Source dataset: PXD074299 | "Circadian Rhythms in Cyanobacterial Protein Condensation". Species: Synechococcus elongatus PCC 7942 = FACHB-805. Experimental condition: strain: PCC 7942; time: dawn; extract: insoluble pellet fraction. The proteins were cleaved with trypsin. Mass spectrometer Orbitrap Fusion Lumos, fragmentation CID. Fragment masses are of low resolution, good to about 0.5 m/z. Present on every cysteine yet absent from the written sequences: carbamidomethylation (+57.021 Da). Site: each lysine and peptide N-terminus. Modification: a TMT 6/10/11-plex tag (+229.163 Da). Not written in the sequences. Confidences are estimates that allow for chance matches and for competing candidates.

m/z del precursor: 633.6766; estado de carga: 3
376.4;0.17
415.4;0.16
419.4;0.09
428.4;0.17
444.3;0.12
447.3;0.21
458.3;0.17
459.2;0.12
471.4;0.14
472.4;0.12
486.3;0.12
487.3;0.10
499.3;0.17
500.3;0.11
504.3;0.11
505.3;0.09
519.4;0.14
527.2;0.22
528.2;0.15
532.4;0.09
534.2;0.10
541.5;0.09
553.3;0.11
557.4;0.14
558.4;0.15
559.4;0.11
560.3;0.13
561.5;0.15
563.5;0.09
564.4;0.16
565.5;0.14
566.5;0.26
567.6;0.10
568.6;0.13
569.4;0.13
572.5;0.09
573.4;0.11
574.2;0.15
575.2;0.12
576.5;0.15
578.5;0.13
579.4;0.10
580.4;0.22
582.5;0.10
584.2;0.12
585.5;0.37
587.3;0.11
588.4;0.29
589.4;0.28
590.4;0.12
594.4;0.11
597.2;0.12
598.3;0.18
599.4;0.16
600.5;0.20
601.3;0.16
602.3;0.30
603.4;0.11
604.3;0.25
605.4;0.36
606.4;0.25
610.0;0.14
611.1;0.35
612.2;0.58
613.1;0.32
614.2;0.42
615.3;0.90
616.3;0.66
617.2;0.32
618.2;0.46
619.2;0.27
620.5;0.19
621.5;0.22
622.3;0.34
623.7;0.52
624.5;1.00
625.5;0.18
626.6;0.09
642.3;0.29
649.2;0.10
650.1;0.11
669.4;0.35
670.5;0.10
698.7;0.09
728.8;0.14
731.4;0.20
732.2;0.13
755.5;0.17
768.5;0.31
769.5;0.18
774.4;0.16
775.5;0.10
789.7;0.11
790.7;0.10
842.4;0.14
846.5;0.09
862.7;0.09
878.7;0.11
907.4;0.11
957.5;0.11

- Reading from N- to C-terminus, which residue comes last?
  Residue: arginine (R).

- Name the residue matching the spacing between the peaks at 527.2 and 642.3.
  gap=115.1; residue=aspartate (D); residue mass=115.0

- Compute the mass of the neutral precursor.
  1898.008 Da = 3 × (m/z − 1.00728).

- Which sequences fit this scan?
  AVVLGVSSDSIDSHQR
Probability: 0.99

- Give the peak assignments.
  499.3 [b(3)] | 527.2 [y(4)] | 566.5 [y(10)(2+)] | 642.3 [y(5)] | 669.4 [b(5)] | 670.5 [b(5) 13C] | 768.5 [b(6)] | 769.5 [b(6) 13C] | 842.4 [y(7)] | 957.5 [y(8)]

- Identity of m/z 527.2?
  Ion y(4) is the peak at m/z 527.2: the last 4 residues (SHQR), charge 1+.

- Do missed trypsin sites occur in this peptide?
  Missed cleavages: none.

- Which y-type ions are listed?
  y4, y5, y7, y8 and y10.